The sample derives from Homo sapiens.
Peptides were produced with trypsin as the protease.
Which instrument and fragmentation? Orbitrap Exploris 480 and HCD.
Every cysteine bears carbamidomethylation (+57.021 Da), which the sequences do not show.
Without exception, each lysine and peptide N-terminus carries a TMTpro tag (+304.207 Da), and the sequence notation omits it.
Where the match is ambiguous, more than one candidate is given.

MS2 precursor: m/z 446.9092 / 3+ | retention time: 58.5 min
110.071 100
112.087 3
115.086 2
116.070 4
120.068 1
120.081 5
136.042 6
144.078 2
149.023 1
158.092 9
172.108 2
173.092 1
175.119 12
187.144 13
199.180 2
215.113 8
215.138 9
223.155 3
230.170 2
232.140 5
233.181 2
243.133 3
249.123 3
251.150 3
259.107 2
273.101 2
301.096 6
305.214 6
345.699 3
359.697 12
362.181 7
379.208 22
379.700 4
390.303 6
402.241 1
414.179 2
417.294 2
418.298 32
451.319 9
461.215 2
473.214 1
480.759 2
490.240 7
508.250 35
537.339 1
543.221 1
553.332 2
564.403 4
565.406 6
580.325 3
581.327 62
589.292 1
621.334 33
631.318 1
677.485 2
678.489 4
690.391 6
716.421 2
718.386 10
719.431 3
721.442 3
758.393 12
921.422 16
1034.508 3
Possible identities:
1. LM(diox)HLEFGR: fairly confident, 90%
Molecular formula: C53[13C]7H96N14[15N]2O16S
Explained intensity: 83%
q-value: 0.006
From protein: Collagen alpha-3(VI) chain (COL6A3, P12111)
Protein's organism: Homo sapiens
Measured neutral mass: 1337.706 Da
Assigned peaks: imm H = 110.071; b2 = 581.327; y4 = 508.250; y5 = 621.334; b1 = 418.298; y3 = 379.208; y7 = 921.422; y1 = 175.119; y6 = 758.393; b3 2+ = 359.697; b3 = 718.386; int LE-CO = 215.138; y1-NH3 = 158.092; y2-NH3 = 215.113; y3-NH3 = 362.181; y4-H2O = 490.240; a3 = 690.391; a1 = 390.303; int M(diox)H = 301.096; tag ion = 305.214; y2 = 232.140; imm F = 120.081; y6 2+ = 379.700; imm R-NH3 = 112.087; int LE = 243.133; int HL-CO = 223.155; int HL = 251.150; int M(diox)H-CO = 273.101; b5 2+ = 480.759; y7 2+ = 461.215; a2 = 553.332; int M(diox)HL = 414.179; int M(diox)HLE = 543.221